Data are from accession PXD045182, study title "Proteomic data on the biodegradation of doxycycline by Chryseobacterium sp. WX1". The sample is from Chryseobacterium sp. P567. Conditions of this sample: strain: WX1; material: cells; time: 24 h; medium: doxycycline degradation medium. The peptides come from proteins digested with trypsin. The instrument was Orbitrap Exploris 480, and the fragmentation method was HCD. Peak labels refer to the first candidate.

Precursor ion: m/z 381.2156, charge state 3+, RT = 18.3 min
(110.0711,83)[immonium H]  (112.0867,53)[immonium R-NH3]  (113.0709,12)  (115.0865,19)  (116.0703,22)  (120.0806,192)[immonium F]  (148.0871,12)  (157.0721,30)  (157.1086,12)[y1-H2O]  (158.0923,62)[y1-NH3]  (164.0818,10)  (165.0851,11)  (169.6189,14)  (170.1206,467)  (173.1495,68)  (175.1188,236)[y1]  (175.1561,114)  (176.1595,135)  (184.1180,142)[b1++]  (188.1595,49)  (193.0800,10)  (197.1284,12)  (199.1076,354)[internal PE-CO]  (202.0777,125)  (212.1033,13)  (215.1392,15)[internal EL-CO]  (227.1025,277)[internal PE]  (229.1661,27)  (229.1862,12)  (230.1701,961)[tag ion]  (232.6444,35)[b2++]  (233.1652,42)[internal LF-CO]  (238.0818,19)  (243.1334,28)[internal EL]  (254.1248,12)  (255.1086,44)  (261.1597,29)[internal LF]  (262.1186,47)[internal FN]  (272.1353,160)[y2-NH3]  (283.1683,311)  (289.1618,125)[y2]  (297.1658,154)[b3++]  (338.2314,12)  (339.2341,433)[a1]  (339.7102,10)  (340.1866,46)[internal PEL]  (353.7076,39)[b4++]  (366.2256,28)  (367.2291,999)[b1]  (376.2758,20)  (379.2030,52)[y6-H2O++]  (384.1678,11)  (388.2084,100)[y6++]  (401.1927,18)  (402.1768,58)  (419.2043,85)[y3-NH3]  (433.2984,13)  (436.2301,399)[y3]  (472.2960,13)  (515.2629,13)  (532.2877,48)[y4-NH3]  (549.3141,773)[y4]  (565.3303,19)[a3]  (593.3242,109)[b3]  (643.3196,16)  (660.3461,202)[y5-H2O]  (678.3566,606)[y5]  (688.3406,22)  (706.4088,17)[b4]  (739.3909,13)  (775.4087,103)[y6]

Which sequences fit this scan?
[+229.1629]-HPELFNR (prob. 0.99)